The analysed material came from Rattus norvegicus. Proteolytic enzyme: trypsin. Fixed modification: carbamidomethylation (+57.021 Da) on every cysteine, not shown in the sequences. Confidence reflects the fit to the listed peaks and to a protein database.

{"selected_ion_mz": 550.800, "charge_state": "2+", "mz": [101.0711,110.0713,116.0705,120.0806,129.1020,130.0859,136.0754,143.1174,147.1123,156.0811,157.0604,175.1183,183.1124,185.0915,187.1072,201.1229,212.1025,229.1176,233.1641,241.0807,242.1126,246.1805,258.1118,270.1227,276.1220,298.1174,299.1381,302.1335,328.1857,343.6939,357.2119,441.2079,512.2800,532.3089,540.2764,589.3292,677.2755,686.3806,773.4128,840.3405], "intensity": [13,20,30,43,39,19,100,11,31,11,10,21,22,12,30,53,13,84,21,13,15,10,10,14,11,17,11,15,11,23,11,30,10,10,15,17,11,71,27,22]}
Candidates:
* IDVSPGSAQVK (high, 99%)
Calculated mass: 1099.5873 Da; Explained intensity: 52%; Bond coverage: 7 of 10; Precursor neutral mass: 1099.585 Da; Cleavage: one end was not made by the enzyme; Order not fixed by the main ion series: I1-D2, S7-Q9
Peak annotations:
  101.0711 immonium Q
  129.1020 y1-H2O
  130.0859 y1-NH3
  147.1123 y1
  201.1229 a2
  229.1176 b2
  242.1126 int. SPG
  246.1805 y2
  302.1335 int. DVS
  328.1857 b3
  343.6939 y7^2
  357.2119 y3-NH3
  441.2079 int. PGSAQ
  532.3089 y5
  540.2764 int. PGSAQV
  589.3292 y6
  686.3806 y7
  773.4128 y8